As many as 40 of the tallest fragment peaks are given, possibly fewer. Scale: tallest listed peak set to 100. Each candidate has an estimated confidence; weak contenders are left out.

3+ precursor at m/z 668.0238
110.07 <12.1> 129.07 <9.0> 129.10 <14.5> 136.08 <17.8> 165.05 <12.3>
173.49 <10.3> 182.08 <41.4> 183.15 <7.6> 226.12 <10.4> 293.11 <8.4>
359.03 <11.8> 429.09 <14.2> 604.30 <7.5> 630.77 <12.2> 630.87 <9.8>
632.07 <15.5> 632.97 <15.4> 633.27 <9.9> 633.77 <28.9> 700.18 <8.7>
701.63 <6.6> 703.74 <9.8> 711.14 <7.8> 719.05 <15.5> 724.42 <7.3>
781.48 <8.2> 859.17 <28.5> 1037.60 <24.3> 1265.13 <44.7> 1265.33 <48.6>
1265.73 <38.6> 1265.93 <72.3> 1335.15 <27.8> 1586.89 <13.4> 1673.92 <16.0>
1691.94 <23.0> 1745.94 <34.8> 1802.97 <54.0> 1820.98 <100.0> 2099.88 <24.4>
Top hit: GAQPILSKLEPQIASASEY
How sure: 0.90
Modifications: none | Molecular formula: C89H144N22O30 | Precursor error: +3.8 ppm | Share of listed intensity explained: 39% | Backbone bonds with an ion: 5 of 18 | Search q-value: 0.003 | Taxon: Homo sapiens | Neutral mass: 2001.050 Da | Order taken from the database: G1-A2, P4-E10, P11-S17
Fragment matches: 1820.98 b18 | 1802.97 b18-H2O | 182.08 y1 | 1745.94 y16 | 1037.60 b10 | 1691.94 b17 | 136.08 imm. Y | 1673.92 b17-H2O | 1586.89 b16-H2O | 129.07 b2 | 293.11 y2-H2O

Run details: The analysed material came from Homo sapiens. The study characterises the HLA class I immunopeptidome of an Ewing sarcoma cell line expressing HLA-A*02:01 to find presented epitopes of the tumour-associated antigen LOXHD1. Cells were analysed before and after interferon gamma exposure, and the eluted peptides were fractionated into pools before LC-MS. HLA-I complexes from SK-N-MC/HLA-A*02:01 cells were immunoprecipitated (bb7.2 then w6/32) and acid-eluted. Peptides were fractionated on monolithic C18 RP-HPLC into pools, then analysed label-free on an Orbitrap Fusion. The sample: run type: fraction series; strain: SK-N-MC expressing HLA-A*02:01; material: cells; health: Ewing sarcoma; treatment: untreated; extract: HLA class I peptides (bb7.2 immunoprecipitation); fraction: 7. Enzyme field: none; sample not digested. Instrument used: Orbitrap Fusion.